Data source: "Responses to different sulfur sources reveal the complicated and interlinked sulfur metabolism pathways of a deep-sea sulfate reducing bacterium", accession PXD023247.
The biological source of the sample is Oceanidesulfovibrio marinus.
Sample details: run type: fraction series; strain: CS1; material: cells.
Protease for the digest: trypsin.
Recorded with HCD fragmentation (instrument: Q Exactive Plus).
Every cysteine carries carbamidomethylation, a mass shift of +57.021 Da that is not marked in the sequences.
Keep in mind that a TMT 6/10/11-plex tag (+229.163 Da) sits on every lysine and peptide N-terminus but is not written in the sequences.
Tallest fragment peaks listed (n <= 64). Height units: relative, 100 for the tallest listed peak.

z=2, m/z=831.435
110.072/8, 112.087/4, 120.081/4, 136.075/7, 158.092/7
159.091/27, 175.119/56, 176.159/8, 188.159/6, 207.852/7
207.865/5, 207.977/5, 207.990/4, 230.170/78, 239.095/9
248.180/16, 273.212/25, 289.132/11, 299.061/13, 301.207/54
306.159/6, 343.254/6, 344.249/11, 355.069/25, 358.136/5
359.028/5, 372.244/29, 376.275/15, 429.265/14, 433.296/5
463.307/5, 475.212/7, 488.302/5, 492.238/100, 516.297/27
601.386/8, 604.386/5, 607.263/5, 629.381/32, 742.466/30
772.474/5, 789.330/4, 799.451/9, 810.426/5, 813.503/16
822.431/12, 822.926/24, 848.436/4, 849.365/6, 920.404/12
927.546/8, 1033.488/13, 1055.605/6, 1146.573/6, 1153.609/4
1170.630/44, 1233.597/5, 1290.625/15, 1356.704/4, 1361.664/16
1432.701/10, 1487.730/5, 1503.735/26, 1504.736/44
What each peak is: 175.119 = y1+ +R; 306.159 = y2+ +M; 492.238 = y3+ +W; 607.263 = y4+ +D; 849.365 = y6+ +NQ; 920.404 = y7+ +A; 1033.488 = y8+ +L; 1146.573 = y9+ +I; 1233.597 = y10+ +S; 1290.625 = y11+ +G; 1361.664 = y12+ +A; 301.207 = b1+ +A; 372.244 = b2+ +A; 429.265 = b3+ +G; 516.297 = b4+ +S; 629.381 = b5+ +I; 742.466 = b6+ +L; 813.503 = b7+ +A; 927.546 = b8+ +N; 1055.605 = b9+ +Q; 1170.630 = b10+ +D; 1356.704 = b11+ +W; 158.092 = y1-NH3+; 289.132 = y2-NH3+; 475.212 = y3-NH3+; 1153.609 = b10-NH3+; 273.212 = a1+; 344.249 = a2+; 488.302 = a4+; 601.386 = a5+; 822.431 = precursor-H2O++; 822.926 = precursor-NH3++; 358.136 = internal-NQD; 112.087 = immonium R-NH3; 159.091 = immonium W; 230.170 = tag ion
Hits: {"AAGSILANQDWMR": 0.99}
Backbone bonds with an ion: 12 of 12 | Neutral mass: 1660.855 Da | Order not fixed by the main ion series: none